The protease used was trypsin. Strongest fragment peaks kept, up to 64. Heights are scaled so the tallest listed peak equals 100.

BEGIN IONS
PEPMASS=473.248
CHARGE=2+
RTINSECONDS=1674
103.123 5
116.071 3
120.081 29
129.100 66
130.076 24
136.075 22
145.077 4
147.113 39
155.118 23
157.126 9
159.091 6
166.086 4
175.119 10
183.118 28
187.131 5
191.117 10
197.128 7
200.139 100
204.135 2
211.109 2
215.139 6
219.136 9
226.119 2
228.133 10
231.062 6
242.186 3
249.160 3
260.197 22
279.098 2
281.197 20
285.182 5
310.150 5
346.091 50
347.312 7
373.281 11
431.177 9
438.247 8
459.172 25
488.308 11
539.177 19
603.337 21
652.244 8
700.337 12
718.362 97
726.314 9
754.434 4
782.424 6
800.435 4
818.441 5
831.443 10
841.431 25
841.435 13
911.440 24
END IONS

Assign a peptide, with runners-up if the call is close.
NIDDDLLK, 0.99

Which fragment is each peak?
147.113 is y1+; 200.139 is a2+; 211.109 is b2-NH3+; 228.133 is b2+; 242.186 is y2-H2O+; 260.197 is y2+; 346.091 is int DDD; 373.281 is y3+; 459.172 is int IDDD; 488.308 is y4+; 603.337 is y5+; 718.362 is y6+; 831.443 is y7+

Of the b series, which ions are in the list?
b2.

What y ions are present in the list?
y1, y2, y3, y4, y5, y6 and y7.

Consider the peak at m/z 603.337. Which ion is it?
m/z 603.337 = y5+; the last 5 residues (DDLLK), charge 1+.

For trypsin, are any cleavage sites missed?
No, none.